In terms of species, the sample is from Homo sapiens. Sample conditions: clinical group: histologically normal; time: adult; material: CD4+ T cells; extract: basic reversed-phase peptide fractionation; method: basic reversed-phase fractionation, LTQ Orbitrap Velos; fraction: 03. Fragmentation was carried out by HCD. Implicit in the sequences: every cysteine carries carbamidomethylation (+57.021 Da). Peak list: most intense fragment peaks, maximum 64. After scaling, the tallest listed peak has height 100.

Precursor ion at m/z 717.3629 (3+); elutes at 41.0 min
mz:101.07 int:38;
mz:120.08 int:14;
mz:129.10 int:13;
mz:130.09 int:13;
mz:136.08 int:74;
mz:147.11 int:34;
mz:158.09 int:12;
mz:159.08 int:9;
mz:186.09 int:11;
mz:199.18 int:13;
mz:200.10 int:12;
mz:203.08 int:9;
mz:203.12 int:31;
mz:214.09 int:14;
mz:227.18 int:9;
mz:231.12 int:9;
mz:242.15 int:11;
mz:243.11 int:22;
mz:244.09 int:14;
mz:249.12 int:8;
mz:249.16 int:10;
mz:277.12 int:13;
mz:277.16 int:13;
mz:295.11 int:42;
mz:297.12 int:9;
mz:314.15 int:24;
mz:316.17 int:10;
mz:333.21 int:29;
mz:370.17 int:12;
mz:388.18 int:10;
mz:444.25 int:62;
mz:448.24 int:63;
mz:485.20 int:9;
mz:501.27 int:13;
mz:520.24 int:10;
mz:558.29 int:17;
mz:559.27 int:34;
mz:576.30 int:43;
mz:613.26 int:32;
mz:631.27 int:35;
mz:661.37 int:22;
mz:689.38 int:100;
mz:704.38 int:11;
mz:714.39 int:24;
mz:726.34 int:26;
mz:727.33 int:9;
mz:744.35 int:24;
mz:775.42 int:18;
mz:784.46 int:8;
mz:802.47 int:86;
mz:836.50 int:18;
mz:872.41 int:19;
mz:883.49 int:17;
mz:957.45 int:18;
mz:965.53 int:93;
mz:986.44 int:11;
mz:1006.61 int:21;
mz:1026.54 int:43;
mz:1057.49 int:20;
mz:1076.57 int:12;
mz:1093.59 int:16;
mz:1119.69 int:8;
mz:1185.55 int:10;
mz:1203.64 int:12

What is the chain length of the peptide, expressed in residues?
A total of 19 residues.

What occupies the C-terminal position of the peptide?
Residue: lysine (K).

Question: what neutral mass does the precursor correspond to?
A neutral mass of 2149.067 Da follows from (m/z − 1.00728) × 3.

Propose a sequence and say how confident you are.
* TGTQDQIQNAQYLLQN(deam)SVK: 99%

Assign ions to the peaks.
  147.11 y1
  333.21 y3
  448.24 y4
  576.30 y5
  689.38 y6
  802.47 y7
  965.53 y8
  1093.59 y9
  159.08 b2
  388.18 b4
  631.27 b6
  744.35 b7
  872.41 b8
  986.44 b9
  1057.49 b10
  1185.55 b11
  129.10 y1-H2O
  130.09 y1-NH3
  558.29 y5-H2O
  559.27 y5-NH3
  784.46 y7-H2O
  1076.57 y9-NH3
  370.17 b4-H2O
  485.20 b5-H2O
  613.26 b6-H2O
  726.34 b7-H2O
  727.33 b7-NH3
  158.09 int NA-CO
  186.09 int NA
  199.18 int LL-CO
  200.10 int AQ
  227.18 int LL
  242.15 int QI
  243.11 int QN
  244.09 int QD
  249.16 int YL-CO
  277.16 int YL
  314.15 int QNA
  101.07 immonium Q
  136.08 immonium Y